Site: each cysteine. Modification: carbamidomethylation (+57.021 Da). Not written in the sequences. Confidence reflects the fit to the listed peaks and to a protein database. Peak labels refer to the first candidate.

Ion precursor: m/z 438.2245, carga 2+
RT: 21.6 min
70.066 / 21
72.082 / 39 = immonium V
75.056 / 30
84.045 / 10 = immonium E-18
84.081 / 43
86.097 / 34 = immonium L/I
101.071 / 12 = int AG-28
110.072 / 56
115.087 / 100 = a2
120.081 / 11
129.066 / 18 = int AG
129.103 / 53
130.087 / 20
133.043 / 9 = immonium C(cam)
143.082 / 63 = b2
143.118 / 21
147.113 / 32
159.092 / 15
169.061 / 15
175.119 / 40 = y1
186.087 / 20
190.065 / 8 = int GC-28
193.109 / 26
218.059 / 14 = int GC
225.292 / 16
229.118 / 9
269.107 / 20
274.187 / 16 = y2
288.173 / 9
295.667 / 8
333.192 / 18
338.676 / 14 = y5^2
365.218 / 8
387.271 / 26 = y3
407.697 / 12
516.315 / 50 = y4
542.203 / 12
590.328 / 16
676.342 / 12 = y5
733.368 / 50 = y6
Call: AAGCEIVR - confident, 99%
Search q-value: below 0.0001; Protein's organism: Streptomyces peucetius; Precursor neutral mass: 874.434 Da; Order not shown by the fragments: none

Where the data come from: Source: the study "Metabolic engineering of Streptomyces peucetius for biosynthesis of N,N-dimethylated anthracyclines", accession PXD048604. Species of origin: Streptomyces peucetius subsp. caesius. Biomass lysed in SDS buffer, chloroform-methanol precipitation, RapiGest, DTT/iodoacetamide, trypsin digestion, StageTip C18 desalting; nanoLC (HSS T3 C18) on Q Exactive HF, positive DDA, MaxQuant LFQ. Digestion enzyme: trypsin. Instrument used: Q Exactive HF. Fragmentation used: HCD.